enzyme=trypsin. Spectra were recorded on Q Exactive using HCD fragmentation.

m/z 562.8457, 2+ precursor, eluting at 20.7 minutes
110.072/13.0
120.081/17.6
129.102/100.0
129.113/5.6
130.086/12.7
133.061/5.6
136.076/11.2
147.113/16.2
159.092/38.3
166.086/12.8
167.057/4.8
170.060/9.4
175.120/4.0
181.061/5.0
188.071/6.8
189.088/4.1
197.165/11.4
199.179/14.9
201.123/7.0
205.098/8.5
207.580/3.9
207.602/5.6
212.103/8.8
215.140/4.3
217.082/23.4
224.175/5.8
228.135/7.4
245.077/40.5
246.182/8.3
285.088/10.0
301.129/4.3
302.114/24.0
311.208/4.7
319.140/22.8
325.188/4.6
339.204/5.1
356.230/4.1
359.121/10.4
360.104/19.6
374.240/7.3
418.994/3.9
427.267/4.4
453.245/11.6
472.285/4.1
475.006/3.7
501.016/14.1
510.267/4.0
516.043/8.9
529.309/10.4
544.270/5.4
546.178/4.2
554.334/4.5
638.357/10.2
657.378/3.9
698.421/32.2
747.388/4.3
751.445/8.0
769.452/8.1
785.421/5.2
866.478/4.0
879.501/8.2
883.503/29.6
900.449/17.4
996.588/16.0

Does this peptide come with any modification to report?
No, none to report.

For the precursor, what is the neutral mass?
1123.677 Da, which is the difference m/z − 1.00728 multiplied by 2.

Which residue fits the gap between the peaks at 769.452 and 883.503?
Spacing 114.051 -> asparagine (N), residue mass 114.043.

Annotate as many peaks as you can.
147.113,y1
246.182,y2
374.240,y3
698.421,y6
769.452,y7
883.503,y8
996.588,y9
356.230,b3
427.267,b4
638.357,b6
751.445,b7
879.501,b8
129.102,y1-H2O
130.086,y1-NH3
866.478,y8-NH3
224.175,b2-H2O
339.204,b3-NH3
554.334,parent-NH3++
325.188,int. PNL
453.245,int. PNLQ

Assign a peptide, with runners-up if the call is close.
KLNAPNLQVK
Est. probability: 0.99

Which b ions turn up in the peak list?
b3, b4, b6, b7 and b8.

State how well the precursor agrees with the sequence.
m/z (calc) = 562.8429; error = +4.9 ppm.

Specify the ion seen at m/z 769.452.
Identity of m/z 769.452: y7 - the last 7 residues (APNLQVK), charge 1+.

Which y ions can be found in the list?
y1, y2, y3, y6, y7, y8 and y9.